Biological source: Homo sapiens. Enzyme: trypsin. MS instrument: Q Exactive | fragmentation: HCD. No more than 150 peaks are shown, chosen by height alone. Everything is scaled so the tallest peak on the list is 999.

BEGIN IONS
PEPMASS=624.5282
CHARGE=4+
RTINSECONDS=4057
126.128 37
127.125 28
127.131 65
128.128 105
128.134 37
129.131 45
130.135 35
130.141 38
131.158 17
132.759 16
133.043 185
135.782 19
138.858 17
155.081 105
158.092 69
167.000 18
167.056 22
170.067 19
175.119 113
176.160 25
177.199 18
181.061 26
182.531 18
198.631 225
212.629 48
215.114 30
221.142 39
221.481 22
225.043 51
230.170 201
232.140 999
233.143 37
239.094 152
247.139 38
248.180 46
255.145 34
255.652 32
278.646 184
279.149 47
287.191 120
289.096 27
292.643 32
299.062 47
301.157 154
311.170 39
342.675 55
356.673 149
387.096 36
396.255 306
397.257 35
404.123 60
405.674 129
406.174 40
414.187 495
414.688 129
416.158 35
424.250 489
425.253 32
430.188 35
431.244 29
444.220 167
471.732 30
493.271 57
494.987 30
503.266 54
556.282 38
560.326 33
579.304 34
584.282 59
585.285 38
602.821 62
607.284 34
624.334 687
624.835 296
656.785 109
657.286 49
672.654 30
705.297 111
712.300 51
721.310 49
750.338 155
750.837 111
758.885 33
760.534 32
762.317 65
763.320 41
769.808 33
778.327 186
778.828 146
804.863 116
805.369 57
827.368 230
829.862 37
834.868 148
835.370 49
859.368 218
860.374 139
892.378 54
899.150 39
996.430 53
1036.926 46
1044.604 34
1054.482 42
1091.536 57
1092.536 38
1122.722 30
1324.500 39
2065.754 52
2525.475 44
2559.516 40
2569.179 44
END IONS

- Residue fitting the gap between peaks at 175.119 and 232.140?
  Observed 57.021, residue mass 57.021, matched to glycine (G).

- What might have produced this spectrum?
  (+229.16)-GHC(+57.02)QDINEC(+57.02)RHPGTC(+57.02)PDGR - confident

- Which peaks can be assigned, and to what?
  126.128 -> reporter ion; 127.125 -> reporter ion; 127.131 -> reporter ion; 128.128 -> reporter ion; 128.134 -> reporter ion; 129.131 -> reporter ion; 130.135 -> reporter ion; 130.141 -> reporter ion; 133.043 -> immonium C(cam); 155.081 -> internal-PG; 158.092 -> y1-NH3; 175.119 -> y1; 212.629 -> b2++; 215.114 -> y2-NH3; 230.170 -> whole tag; 232.140 -> y2; 233.143 -> y2 isotope; 287.191 -> b1; 289.096 -> internal-C(+57.02)Q; 292.643 -> b3++; 356.673 -> b4++; 396.255 -> a2; 397.257 -> a2 isotope; 404.123 -> internal-C(+57.02)QD; 405.674 -> b5-NH3++; 406.174 -> b5-NH3++ isotope; 414.187 -> b5++; 414.688 -> b5++ isotope; 416.158 -> internal-PGTC(+57.02); 424.250 -> b2; 425.253 -> b2 isotope; 430.188 -> y8++; 444.220 -> y4; 556.282 -> a3; 584.282 -> b3; 585.285 -> b3 isotope; 656.785 -> y11++; 657.286 -> y11++ isotope; 705.297 -> y6; 712.300 -> y12-H2O++; 721.310 -> y12++; 750.338 -> b10++; 750.837 -> b10++ isotope; 762.317 -> y7; 763.320 -> y7 isotope; 769.808 -> y13-NH3++; 778.327 -> y13++; 778.828 -> y13++ isotope; 827.368 -> b5; 834.868 -> y14++; 835.370 -> y14++ isotope; 859.368 -> y8; 860.374 -> y8 isotope; 892.378 -> y15++; 996.430 -> y9

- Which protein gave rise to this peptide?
  Latent-transforming growth factor beta-binding protein 2 (LTBP2, Q14767), residues 966 to 984.

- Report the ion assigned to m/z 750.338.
  What appears at m/z 750.338 is b10++, namely the first 10 residues (GHCQDINECR), charge 2+.